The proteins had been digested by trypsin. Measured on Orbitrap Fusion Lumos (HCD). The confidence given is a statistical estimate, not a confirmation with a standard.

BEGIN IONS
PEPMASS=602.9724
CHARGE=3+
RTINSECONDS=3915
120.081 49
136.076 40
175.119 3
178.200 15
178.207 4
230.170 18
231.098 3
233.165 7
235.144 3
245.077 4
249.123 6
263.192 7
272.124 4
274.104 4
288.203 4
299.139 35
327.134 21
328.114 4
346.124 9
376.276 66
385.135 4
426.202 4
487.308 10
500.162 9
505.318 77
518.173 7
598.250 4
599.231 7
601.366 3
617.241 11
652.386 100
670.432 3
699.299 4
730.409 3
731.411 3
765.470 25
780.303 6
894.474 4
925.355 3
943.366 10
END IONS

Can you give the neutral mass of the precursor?
1805.895 Da, where the mass equals 3 times (m/z − 1.00728).

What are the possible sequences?
YYVGDTEDVLFEK[+229.1629]
How sure: high

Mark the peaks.
376.28 y1 | 505.32 y2 | 652.39 y3 | 765.47 y4 | 327.13 b2 | 426.20 b3 | 598.25 b5 | 699.30 b6 | 943.37 b8 | 487.31 y2-H2O | 925.36 b8-H2O | 299.14 a2 | 231.10 int TE | 245.08 int ED | 272.12 int VGD | 274.10 int GDT | 328.11 int DTE-H2O | 346.12 int DTE | 120.08 immonium F | 136.08 immonium Y | 230.17 cleaved tag

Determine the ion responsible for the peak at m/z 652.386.
At m/z 652.386 the ion is y3, which denotes the last 3 residues (FEK), charge 1+.

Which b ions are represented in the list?
b2, b3, b5, b6 and b8.